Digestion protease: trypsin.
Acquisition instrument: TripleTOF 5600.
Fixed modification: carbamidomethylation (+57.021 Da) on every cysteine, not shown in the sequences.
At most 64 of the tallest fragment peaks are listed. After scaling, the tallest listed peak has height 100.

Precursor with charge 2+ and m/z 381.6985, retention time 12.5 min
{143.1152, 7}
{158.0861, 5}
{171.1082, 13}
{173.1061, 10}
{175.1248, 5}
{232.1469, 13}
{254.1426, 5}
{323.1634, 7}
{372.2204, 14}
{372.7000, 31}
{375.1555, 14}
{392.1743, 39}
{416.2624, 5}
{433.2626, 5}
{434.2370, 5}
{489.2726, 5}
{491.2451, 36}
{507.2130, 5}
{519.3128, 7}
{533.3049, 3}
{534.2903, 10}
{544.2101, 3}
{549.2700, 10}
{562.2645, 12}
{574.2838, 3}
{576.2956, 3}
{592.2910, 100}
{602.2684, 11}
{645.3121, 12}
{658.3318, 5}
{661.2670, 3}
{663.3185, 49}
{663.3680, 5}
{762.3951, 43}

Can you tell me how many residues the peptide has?
Residues: 7.

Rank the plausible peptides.
VATVCGR
Confidence: confident, 98%

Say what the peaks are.
- 143.12: a2
- 323.16: y6-18^2
- 372.70: precursor-18^2
- 392.17: y3
- 491.25: y4
- 574.28: y5-18
- 592.29: y5
- 645.31: y6-18
- 663.32: y6
- 762.40: precursor

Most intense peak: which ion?
Ion y5 is the peak at m/z 592.2910: the last 5 residues (TVCGR), charge 1+.

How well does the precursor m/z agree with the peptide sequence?
Referenced to the computed m/z of 381.7000, the error is -3.9 ppm.